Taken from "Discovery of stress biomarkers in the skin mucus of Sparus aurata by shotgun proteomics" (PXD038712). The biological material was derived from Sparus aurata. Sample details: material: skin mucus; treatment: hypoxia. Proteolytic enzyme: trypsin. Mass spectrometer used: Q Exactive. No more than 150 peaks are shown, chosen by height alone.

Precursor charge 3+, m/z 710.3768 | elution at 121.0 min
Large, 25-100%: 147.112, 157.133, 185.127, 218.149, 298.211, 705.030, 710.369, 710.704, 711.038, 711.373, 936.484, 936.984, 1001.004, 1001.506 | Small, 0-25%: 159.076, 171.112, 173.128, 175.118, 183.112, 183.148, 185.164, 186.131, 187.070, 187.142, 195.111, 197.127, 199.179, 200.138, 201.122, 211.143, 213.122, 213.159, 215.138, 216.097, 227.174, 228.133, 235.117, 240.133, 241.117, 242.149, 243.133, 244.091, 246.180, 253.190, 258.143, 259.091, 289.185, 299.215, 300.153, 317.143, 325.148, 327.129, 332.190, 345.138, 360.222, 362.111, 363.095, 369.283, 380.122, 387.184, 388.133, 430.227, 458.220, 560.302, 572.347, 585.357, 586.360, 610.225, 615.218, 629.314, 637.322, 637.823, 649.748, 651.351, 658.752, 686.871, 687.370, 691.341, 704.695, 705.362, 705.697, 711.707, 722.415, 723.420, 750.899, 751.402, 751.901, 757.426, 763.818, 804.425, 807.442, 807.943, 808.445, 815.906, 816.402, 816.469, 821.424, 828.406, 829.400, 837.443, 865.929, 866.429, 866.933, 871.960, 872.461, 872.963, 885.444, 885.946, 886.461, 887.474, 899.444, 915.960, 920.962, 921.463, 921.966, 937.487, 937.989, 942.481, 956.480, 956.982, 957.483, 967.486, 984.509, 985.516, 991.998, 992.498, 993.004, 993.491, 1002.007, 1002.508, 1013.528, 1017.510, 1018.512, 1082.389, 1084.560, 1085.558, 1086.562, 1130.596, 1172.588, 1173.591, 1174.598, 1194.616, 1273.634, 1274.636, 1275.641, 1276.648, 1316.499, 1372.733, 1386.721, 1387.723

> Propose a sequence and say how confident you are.
1) KEEELQAALTRIEEEAAAK: confident, 99%

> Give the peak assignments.
y1 147.112
y2-18 200.138
y2-17 201.122
y2 218.149
b2-18 240.133
b2-17 241.117
b2 258.143
y3 289.185
y4 360.222
b3 387.184
internal EEE 388.133
b5 629.314
y12^2 651.351
y13^2 686.871
y13^2 M+1 687.370
precursor-17^3 704.695
precursor-17^3 M+1 705.030
precursor-17^3 M+2 705.362
precursor-17^3 M+3 705.697
precursor^3 710.369
precursor^3 M+1 710.704
precursor^3 M+2 711.038
precursor^3 M+3 711.373
y14^2 750.899
y14^2 M+1 751.402
y14^2 M+2 751.901
y15^2 807.442
y15^2 M+1 807.943
y15^2 M+2 808.445
b7 828.406
y16^2 871.960
y16^2 M+1 872.461
y16^2 M+2 872.963
b15^2 885.444
b15^2 M+1 885.946
b8 899.444
b16^2 920.962
b16^2 M+1 921.463
b16^2 M+2 921.966
y17^2 936.484
y17^2 M+1 936.984
y17^2 M+2 937.487
y17^2 M+3 937.989
b17^2 956.480
b17^2 M+1 956.982
b17^2 M+2 957.483
b18^2 991.998
y18-17^2 992.498
y18-17^2 M+1 993.004
y18^2 1001.004
y18^2 M+1 1001.506
y18^2 M+2 1002.007
y18^2 M+3 1002.508
y13 1372.733